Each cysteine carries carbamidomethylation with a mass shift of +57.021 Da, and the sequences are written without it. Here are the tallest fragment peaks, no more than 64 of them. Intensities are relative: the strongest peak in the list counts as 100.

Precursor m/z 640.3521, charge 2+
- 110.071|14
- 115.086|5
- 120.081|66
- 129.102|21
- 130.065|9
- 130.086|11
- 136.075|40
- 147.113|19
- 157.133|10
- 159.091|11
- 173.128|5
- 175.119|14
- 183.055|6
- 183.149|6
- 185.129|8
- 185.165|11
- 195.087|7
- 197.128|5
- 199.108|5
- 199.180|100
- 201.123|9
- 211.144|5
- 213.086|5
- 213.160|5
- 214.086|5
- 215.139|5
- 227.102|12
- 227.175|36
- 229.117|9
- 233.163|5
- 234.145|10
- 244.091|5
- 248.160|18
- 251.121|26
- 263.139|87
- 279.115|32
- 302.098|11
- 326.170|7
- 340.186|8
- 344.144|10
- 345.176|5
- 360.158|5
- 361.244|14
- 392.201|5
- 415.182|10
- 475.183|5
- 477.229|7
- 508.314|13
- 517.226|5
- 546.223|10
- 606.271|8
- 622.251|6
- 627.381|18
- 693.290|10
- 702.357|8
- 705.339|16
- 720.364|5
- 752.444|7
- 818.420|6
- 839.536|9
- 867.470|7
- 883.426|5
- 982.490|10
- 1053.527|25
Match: LLADN(deam)LMFITK
Reliability: 0.98
Chemical formula: C59H98N12O17S
Monoisotopic mass: 1278.6894 Da
Mass error: +0.2 ppm
Intensity explained: 44%
Bond coverage: 8 of 10
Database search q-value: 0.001
Measured neutral mass: 1278.690 Da
Stretches of unproven order: L6-M7
Explained peaks:
imm(F) 120.081
y1-H2O 129.102
y1-NH3 130.086
y1 147.113
a2 199.180
b2 227.175
y2 248.160
internal-ADN(deam) 302.098
internal-DN(deam)L 344.144
internal-N(deam)LM 360.158
y3 361.244
internal-LMF 392.201
internal-LADN(deam) 415.182
internal-DN(deam)LM 475.183
y4 508.314
y6 752.444
y7 867.470
y8 982.490
y9 1053.527

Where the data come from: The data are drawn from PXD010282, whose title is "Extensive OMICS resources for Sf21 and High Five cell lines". Species in the dataset: Spodoptera frugiperda and Trichoplusia ni. The proteins were cleaved with trypsin. Multiply charged fragments may be listed at their singly charged m/z, since the data were charge-deconvoluted.